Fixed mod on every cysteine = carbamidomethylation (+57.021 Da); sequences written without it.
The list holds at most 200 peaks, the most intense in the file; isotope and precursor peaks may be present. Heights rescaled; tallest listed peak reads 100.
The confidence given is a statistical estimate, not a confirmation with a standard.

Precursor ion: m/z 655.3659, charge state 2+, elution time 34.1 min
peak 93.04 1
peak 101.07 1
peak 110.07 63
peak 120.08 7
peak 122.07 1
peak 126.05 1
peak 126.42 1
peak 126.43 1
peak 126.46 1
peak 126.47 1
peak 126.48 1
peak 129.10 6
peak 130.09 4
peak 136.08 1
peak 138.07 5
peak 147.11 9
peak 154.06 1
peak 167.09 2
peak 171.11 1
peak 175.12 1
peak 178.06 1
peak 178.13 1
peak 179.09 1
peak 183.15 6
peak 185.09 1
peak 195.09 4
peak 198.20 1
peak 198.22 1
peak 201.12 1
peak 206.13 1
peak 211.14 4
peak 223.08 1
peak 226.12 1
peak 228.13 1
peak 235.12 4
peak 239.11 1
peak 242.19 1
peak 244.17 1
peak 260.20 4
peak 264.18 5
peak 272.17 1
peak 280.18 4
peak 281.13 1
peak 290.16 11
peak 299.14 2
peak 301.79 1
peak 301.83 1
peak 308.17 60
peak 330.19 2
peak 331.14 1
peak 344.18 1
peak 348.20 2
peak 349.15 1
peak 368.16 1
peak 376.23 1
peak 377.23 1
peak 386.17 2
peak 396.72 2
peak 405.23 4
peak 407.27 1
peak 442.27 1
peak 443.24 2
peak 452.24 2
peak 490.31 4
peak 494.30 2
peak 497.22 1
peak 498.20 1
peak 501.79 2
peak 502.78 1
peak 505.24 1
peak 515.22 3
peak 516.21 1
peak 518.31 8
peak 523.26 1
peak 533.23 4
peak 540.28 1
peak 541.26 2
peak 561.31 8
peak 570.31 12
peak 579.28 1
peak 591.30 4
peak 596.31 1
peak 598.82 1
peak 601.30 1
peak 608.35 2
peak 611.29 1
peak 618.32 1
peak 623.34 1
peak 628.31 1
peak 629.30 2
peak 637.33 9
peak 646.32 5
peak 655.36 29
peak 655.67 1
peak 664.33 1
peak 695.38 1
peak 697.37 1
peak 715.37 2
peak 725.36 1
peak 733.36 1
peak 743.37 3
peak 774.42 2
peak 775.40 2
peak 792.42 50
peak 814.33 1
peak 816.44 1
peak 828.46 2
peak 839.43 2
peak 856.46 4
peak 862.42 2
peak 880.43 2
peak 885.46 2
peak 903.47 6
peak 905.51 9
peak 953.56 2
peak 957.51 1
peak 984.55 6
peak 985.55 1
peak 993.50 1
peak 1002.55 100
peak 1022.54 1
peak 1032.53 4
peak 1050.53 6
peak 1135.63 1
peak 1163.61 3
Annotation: 147.11 -> y(1) +K, 260.20 -> y(2) +I, 407.27 -> y(3) +F, 494.30 -> y(4) +S, 608.35 -> y(5) +N, 695.38 -> y(6) +S, 792.42 -> y(7) +P, 396.72 -> y(7)^2, 905.51 -> y(8) +L, 1002.55 -> y(9) +P, 501.79 -> y(9)^2, 570.31 -> y(10)^2 +H, 598.82 -> y(11)^2 +G, 171.11 -> b(2) +LG, 308.17 -> b(3) +H, 405.23 -> b(4) +P, 518.31 -> b(5) +L, 816.44 -> b(8) +PSN, 903.47 -> b(9) +S, 452.24 -> b(9)^2, 1050.53 -> b(10) +F, 1163.61 -> b(11) +I, 129.10 -> y(1)-H2O, 130.09 -> y(1)-NH3, 242.19 -> y(2)-H2O, 591.30 -> y(5)-NH3, 774.42 -> y(7)-H2O, 775.40 -> y(7)-NH3, 984.55 -> y(9)-H2O, 561.31 -> y(10)-H2O^2, 290.16 -> b(3)-H2O, 885.46 -> b(9)-H2O, 443.24 -> b(9)-H2O^2, 1032.53 -> b(10)-H2O, 280.18 -> a(3), 377.23 -> a(4), 490.31 -> a(5), 1022.54 -> a(10), 1135.63 -> a(11), 167.09 -> int(GH-CO), 183.15 -> int(PL-CO), 185.09 -> int(PS), 195.09 -> int(GH), 211.14 -> int(PL), 235.12 -> int(HP), 281.13 -> int(PSN-H2O), 299.14 -> int(PSN), 348.20 -> int(HPL), 349.15 -> int(NSF), 386.17 -> int(PSNS), 533.23 -> int(PSNSF), 646.32 -> int(PSNSFI), 110.07 -> immonium H, 120.08 -> immonium F, 985.55 -> y(9)-H2O+i
ID: LGHPLPSNSFIK
Conf.: high
Modifications: none
Explained intensity: 81%
Backbone bonds with an ion: 11 of 11
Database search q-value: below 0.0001
From protein: Phosphomannomutase (SMACR_00611, A0A8S8ZKK7)
Location: 91-102
Residues whose order the peaks leave open: none

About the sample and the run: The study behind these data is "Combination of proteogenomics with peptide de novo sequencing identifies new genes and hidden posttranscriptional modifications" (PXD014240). The biological source of the sample is Sordaria macrospora. The sample: strain: R19027 (wild type); genotype: wild type; genome: PRJNA391581; material: mycelium; time: 7 days; medium: BMM liquid medium; method: trypsin digestion, pH 8. The protease used was trypsin.